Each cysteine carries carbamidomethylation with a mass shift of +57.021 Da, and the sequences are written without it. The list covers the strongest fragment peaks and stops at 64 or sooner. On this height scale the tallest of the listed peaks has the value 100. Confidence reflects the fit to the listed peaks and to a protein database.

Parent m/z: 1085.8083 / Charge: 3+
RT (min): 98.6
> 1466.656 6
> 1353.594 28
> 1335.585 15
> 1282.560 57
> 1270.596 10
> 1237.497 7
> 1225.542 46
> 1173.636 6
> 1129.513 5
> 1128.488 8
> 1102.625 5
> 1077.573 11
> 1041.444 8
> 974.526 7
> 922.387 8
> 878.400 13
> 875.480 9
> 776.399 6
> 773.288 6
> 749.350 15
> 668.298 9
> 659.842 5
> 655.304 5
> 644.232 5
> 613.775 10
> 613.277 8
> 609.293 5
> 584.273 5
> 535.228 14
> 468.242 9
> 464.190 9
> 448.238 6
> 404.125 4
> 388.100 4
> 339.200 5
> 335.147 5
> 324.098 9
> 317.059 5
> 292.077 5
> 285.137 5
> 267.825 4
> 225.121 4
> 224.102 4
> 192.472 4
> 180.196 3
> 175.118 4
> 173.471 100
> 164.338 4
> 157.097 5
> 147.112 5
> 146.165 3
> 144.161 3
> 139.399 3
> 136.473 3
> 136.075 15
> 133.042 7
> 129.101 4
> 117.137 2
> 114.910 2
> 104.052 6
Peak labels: y1 175.12, y2 335.15, y3 464.19, y4 535.23, y6 749.35, y7 878.40, y8 1041.44, y9 1128.49, y10 1225.54, y10++ 613.28, y11 1282.56, y12 1353.59, y13 1466.66, b8 922.39, b12 1335.59, y12-H2O++ 668.30, b2-H2O 225.12, b6-H2O 644.23, int. GV-CO 129.10, int. GV 157.10, int. CM 292.08, int. YC 324.10, int. LAGP 339.20, Imm-M 104.05, Imm-C(cam) 133.04, Imm-Y 136.08, y10++ iso1 613.78
Candidates, best first:
  ELGCDSFLQEGVYCMLAGPSYETIAECR, probability 0.90
Modifications: only the fixed ones | Formula: C138H211N35O48S4 | Calculated monoisotopic mass: 3254.4029 Da | Matched intensity: 55% | From protein: Purine nucleoside phosphorylase (ROHU_026354, A0A498MDC3) | Residues: 184-211

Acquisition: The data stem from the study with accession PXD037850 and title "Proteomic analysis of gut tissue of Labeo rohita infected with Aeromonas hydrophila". Sampled organism(s): Labeo rohita. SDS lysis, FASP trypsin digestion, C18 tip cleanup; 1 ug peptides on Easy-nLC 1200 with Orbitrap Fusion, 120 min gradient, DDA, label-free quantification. Experimental condition: material: intestine tissue; treatment: vehicle (PBS injection); time: 48 hours post infection. Digestion: trypsin. Acquisition details: instrument Orbitrap Fusion, fragmentation HCD.